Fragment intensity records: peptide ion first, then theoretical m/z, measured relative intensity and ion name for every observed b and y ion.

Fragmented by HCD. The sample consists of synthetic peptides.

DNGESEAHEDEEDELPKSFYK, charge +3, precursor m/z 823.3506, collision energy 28
MZ=147.113|INT=22 y1
MZ=230.077|INT=44 b2
MZ=287.099|INT=23 b3
MZ=310.176|INT=11 y2
MZ=385.216|INT=30 y6²⁺
MZ=416.141|INT=9 b4
MZ=441.758|INT=12 y7²⁺
MZ=457.245|INT=9 y3
MZ=503.173|INT=2 b5
MZ=506.279|INT=11 y8²⁺
MZ=544.277|INT=16 y4
MZ=563.793|INT=7 y9²⁺
MZ=628.314|INT=5 y10²⁺
MZ=672.372|INT=6 y5
MZ=692.835|INT=4 y11²⁺
MZ=703.253|INT=2 b7
MZ=729.250|INT=9 b13²⁺
MZ=750.349|INT=4 y12²⁺
MZ=769.424|INT=100 y6
MZ=793.772|INT=8 b14²⁺
MZ=814.870|INT=8 y13²⁺
MZ=840.312|INT=6 b8
MZ=882.508|INT=12 y7
MZ=918.918|INT=11 y15²⁺
MZ=969.354|INT=4 b9
MZ=983.439|INT=7 y16²⁺
MZ=1011.551|INT=7 y8
MZ=1026.955|INT=13 y17²⁺
MZ=1079.938|INT=2 b19²⁺
MZ=1084.381|INT=5 b10
MZ=1091.477|INT=4 y18²⁺
MZ=1119.987|INT=13 y19²⁺
MZ=1126.578|INT=6 y9
MZ=1213.424|INT=4 b11
MZ=1255.620|INT=3 y10
MZ=1342.467|INT=4 b12
MZ=1384.663|INT=2 y11
MZ=1457.494|INT=5 b13
MZ=1499.690|INT=3 y12
MZ=1586.536|INT=7 b14
MZ=1699.620|INT=5 b15

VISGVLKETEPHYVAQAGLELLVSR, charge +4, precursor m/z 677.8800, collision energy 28
MZ=175.119|INT=9 y1
MZ=213.160|INT=13 b2
MZ=237.655|INT=4 y4²⁺
MZ=262.151|INT=28 y2
MZ=294.197|INT=5 y5²⁺
MZ=300.192|INT=2 b3
MZ=357.213|INT=4 b4
MZ=358.719|INT=2 y6²⁺
MZ=361.219|INT=80 y3
MZ=415.261|INT=2 y7²⁺
MZ=456.282|INT=10 b5
MZ=474.303|INT=93 y4
MZ=479.290|INT=1 y9²⁺
MZ=541.963|INT=1 b15³⁺
MZ=569.366|INT=5 b6
MZ=584.649|INT=9 b16³⁺
MZ=587.388|INT=83 y5
MZ=608.328|INT=6 b17³⁺
MZ=627.335|INT=7 b18³⁺
MZ=628.339|INT=2 y17³⁺
MZ=645.856|INT=8 b12²⁺
MZ=665.030|INT=1 b19³⁺
MZ=671.353|INT=2 y18³⁺
MZ=697.461|INT=1 b7
MZ=708.044|INT=2 b20³⁺
MZ=716.430|INT=72 y6
MZ=727.388|INT=14 b13²⁺
MZ=776.922|INT=14 b14²⁺
MZ=812.441|INT=29 b15²⁺
MZ=826.503|INT=2 b8
MZ=826.960|INT=2 y15²⁺
MZ=829.514|INT=11 y7
MZ=832.787|INT=4 y23³⁺
MZ=870.481|INT=1 y24³⁺
MZ=876.470|INT=46 b16²⁺
MZ=886.536|INT=13 y8
MZ=911.989|INT=20 b17²⁺
MZ=927.551|INT=3 b9
MZ=940.499|INT=100 b18²⁺
MZ=942.005|INT=18 y17²⁺
MZ=957.573|INT=6 y9
MZ=997.041|INT=17 b19²⁺
MZ=1056.594|INT=9 b10
MZ=1061.563|INT=40 b20²⁺
MZ=1118.105|INT=8 b21²⁺
MZ=1156.668|INT=2 y11
MZ=1290.705|INT=2 b12
MZ=1453.769|INT=1 b13
MZ=1552.837|INT=1 b14
MZ=1623.874|INT=1 b15

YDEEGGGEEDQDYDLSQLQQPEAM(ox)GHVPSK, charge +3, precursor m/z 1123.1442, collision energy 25
MZ=147.113|INT=5 y1
MZ=234.145|INT=5 y2
MZ=279.098|INT=43 b2
MZ=331.198|INT=90 y3
MZ=386.195|INT=1 y7²⁺
MZ=408.140|INT=39 b3
MZ=421.713|INT=3 y8²⁺
MZ=430.266|INT=12 y4
MZ=486.234|INT=1 y9²⁺
MZ=534.761|INT=100 y10²⁺
MZ=537.183|INT=41 b4
MZ=567.325|INT=2 y5
MZ=594.204|INT=11 b5
MZ=598.790|INT=25 y11²⁺
MZ=624.346|INT=11 y6
MZ=651.226|INT=9 b6
MZ=662.819|INT=23 y12²⁺
MZ=708.247|INT=7 b7
MZ=719.361|INT=29 y13²⁺
MZ=771.382|INT=6 y7
MZ=783.391|INT=15 y14²⁺
MZ=826.907|INT=37 y15²⁺
MZ=837.290|INT=19 b8
MZ=842.419|INT=11 y8
MZ=883.449|INT=19 y16²⁺
MZ=940.962|INT=18 y17²⁺
MZ=966.332|INT=15 b9
MZ=971.461|INT=3 y9
MZ=1022.494|INT=17 y18²⁺
MZ=1068.514|INT=88 y10
MZ=1080.007|INT=19 y19²⁺
MZ=1081.359|INT=13 b10
MZ=1144.037|INT=16 y20²⁺
MZ=1196.573|INT=20 y11
MZ=1201.550|INT=29 y21²⁺
MZ=1209.418|INT=8 b11
MZ=1266.071|INT=28 y22²⁺
MZ=1324.445|INT=8 b12
MZ=1324.631|INT=11 y12
MZ=1330.593|INT=12 y23²⁺
MZ=1359.103|INT=22 y24²⁺
MZ=1387.614|INT=23 y25²⁺
MZ=1416.125|INT=62 y26²⁺
MZ=1437.715|INT=5 y13
MZ=1480.646|INT=19 y27²⁺
MZ=1487.508|INT=5 b13
MZ=1519.117|INT=10 b27²⁺
MZ=1545.167|INT=5 y28²⁺
MZ=1565.774|INT=1 y14
MZ=1602.535|INT=7 b14
MZ=1652.806|INT=2 y15
MZ=1715.619|INT=7 b15
MZ=1802.651|INT=3 b16
MZ=1880.917|INT=1 y17
MZ=1930.710|INT=3 b17

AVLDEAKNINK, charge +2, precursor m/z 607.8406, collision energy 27
MZ=147.113|INT=46 y1
MZ=171.113|INT=50 b2
MZ=261.156|INT=26 y2
MZ=284.197|INT=10 b3
MZ=466.246|INT=14 y8²⁺
MZ=488.283|INT=13 y4
MZ=522.788|INT=100 y9²⁺
MZ=572.322|INT=9 y10²⁺
MZ=616.378|INT=13 y5
MZ=687.415|INT=13 y6
MZ=816.457|INT=16 y7
MZ=841.441|INT=7 b8
MZ=931.484|INT=48 y8
MZ=954.525|INT=16 b9
MZ=1044.568|INT=55 y9

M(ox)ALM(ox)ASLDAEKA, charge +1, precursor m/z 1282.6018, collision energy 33
MZ=218.150|INT=39 y2
MZ=219.080|INT=64 b2
MZ=332.164|INT=100 b3
MZ=418.230|INT=45 y4
MZ=479.199|INT=44 b4
MZ=533.257|INT=71 y5
MZ=550.236|INT=28 b5
MZ=637.268|INT=18 b6
MZ=646.341|INT=50 y6
MZ=733.373|INT=63 y7
MZ=750.352|INT=10 b7
MZ=804.410|INT=66 y8
MZ=865.379|INT=38 b8
MZ=951.445|INT=27 y9
MZ=1064.529|INT=20 y10
MZ=1135.566|INT=14 y11

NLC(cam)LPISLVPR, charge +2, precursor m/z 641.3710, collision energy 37
MZ=175.119|INT=16 y1
MZ=228.134|INT=21 b2
MZ=272.172|INT=18 y2
MZ=371.240|INT=8 y3
MZ=388.165|INT=26 b3
MZ=391.250|INT=2 y7²⁺
MZ=484.324|INT=5 y4
MZ=571.356|INT=12 y5
MZ=684.440|INT=6 y6
MZ=781.493|INT=100 y7
MZ=894.577|INT=25 y8
MZ=1054.608|INT=37 y9